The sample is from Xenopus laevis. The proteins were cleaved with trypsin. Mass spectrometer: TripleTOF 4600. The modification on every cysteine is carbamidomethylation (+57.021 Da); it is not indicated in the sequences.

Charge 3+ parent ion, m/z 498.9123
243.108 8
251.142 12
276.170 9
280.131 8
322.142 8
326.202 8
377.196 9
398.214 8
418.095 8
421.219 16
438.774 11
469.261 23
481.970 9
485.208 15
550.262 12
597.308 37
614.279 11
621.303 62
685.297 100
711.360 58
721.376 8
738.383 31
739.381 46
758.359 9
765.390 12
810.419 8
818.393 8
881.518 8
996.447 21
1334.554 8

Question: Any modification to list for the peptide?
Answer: Yes; oxidation on M11.

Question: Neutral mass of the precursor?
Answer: It comes to 1493.715 Da, via (m/z − 1.00728) × 3.

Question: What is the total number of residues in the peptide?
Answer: Peptide length = 12 residues.

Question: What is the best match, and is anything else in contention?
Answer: HIFAQNVAEYM[+15.9949]R (prob. 0.99)

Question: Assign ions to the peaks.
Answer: y3++ (243.108) | b3 (398.214) | y3-CH4SO (421.219) | b4 (469.261) | y3 (485.208) | b5 (597.308) | y10-NH3++ (614.279) | y5 (685.297) | b6 (711.360) | b7 (810.419)

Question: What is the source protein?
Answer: Large ribosomal subunit protein uL18A (rpl5-a, P15125), residues 198 to 209; number of other genes with the same peptide: 2.